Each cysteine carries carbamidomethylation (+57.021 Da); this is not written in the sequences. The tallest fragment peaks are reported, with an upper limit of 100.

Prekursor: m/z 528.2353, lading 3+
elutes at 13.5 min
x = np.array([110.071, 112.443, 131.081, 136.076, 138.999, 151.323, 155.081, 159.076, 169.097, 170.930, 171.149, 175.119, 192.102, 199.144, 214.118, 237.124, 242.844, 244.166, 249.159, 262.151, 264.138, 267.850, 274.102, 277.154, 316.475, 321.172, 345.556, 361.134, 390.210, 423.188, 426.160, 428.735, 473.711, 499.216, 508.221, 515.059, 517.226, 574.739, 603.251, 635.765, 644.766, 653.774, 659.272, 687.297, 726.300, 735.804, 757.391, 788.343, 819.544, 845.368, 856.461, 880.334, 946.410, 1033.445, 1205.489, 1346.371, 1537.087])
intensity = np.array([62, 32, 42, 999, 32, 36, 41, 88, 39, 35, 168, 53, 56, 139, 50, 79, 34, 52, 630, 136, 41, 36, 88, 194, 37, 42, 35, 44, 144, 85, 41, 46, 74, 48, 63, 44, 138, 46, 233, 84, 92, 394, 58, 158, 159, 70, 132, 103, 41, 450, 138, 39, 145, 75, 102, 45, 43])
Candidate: IYTGDSTGTCHQSR
Reliability: almost certain, 99%
Formula: C63H99N21O25S; Mass error: -0.1 ppm; Intensity explained: 73%; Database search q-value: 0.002; From protein: Inward rectifier potassium channel 16 (KCNJ16, A0A8D0P7X0); Residues: 283-296; Taxon: Sus scrofa; Observed mass: 1581.684 Da; Termini: one end was not made by the enzyme
Assigned peaks: 175.119 y1 | 262.151 y2 | 390.210 y3 | 264.138 y4^2+ | 687.297 y5 | 788.343 y6 | 845.368 y7 | 423.188 y7^2+ | 946.410 y8 | 473.711 y8^2+ | 1033.445 y9 | 517.226 y9^2+ | 574.739 y10^2+ | 1205.489 y11 | 603.251 y11^2+ | 653.774 y12^2+ | 277.154 b2 | 508.221 y9-H2O^2+ | 644.766 y12-H2O^2+ | 726.300 y13-H2O^2+ | 249.159 a2 | 131.081 int TG-CO | 159.076 int TG | 274.102 int TGD | 361.134 int TGDS | 110.071 H immonium | 136.076 Y immonium

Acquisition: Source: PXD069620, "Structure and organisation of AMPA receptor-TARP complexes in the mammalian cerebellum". The sample under study is from Sus scrofa domesticus. Sample details: material: cerebellar synaptosome AMPA receptor complexes; treatment: GluA4 nanobody (Nb74) pull-down. The digest was prepared with trypsin. The instrument was Q Exactive Plus, and the fragmentation method was HCD.